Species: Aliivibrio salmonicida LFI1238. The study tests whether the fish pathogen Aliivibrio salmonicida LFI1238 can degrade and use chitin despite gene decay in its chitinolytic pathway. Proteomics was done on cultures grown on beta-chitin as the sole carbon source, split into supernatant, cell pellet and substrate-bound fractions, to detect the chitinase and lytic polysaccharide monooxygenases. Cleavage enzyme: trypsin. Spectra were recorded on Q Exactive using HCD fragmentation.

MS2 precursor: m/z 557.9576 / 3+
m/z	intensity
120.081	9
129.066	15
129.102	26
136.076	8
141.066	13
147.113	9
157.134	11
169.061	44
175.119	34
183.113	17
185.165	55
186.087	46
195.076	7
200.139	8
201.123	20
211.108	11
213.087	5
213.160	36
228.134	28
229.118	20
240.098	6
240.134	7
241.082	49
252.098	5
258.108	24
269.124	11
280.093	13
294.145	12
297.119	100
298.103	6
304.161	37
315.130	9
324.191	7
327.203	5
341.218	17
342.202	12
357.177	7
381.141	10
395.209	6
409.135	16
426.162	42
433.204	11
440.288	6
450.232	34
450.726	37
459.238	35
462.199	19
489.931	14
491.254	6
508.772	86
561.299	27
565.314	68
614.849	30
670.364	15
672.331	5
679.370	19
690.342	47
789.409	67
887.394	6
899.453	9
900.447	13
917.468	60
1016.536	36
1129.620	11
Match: EGQEVIVQVEKEER - 99%
Mods: none
Calculated monoisotopic mass: 1670.8475 Da
Intensity explained: 81%
Bonds covered: 11 of 13
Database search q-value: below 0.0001
Protein: Ribonuclease E (rne, B6EIZ2)
Location: 96-109
Observed mass: 1670.851 Da
Stretches of unproven order: E1-Q3
Ions assigned:
169.061 → b2-H2O
175.119 → y1
185.165 → int. VI-CO
186.087 → int. GQ
200.139 → int. VQ-CO
201.123 → int. EV-CO
211.108 → int. EV-H2O
213.160 → int. VI
228.134 → int. VQ
229.118 → int. EV
240.098 → int. QE-H2O
258.108 → int. QE
297.119 → b3-H2O
298.103 → b3-NH3
304.161 → y2
315.130 → b3
324.191 → int. EVI-H2O
327.203 → int. VQV
341.218 → int. IVQ
342.202 → int. EVI
357.177 → int. QEV
395.209 → y6++
426.162 → b4-H2O
433.204 → y3
440.288 → int. VIVQ
450.232 → y7-H2O++
450.726 → y7-NH3++
459.238 → y7++
508.772 → y8++
561.299 → y4
565.314 → y9++
614.849 → y10++
670.364 → y11-H2O++
672.331 → y5-H2O
679.370 → y11++
690.342 → y5
789.409 → y6
899.453 → y7-H2O
900.447 → y7-NH3
917.468 → y7
1016.536 → y8
1129.620 → y9